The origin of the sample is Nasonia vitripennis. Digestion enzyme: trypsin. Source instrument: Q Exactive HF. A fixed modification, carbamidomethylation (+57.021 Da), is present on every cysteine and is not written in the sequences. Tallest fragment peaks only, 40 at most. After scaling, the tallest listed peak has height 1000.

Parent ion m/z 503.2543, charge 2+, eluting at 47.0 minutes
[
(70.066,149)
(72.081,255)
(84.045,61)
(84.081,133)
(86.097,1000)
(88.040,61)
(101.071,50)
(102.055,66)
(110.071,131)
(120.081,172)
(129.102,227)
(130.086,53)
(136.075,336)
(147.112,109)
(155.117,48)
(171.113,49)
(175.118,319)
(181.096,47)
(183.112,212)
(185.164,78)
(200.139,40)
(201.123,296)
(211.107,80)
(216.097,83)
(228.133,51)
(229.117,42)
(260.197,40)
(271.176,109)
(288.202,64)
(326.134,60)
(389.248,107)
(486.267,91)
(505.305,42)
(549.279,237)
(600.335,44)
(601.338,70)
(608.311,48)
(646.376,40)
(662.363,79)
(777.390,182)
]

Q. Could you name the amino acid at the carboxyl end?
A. R, arginine.

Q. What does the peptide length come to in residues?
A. Peptide length = 8 residues.

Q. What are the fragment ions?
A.
- 175.118: y1
- 288.202: y2
- 389.248: y3
- 549.279: y4
- 662.363: y5
- 777.390: y6
- 229.117: b2
- 271.176: y2-NH3
- 211.107: b2-H2O
- 326.134: b3-H2O
- 102.055: a1
- 201.123: a2
- 72.081: imm(V)
- 84.045: imm(E-H2O)
- 86.097: imm(L/I)
- 88.040: imm(D)

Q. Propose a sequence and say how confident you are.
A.
- EVDLCTLR (99%)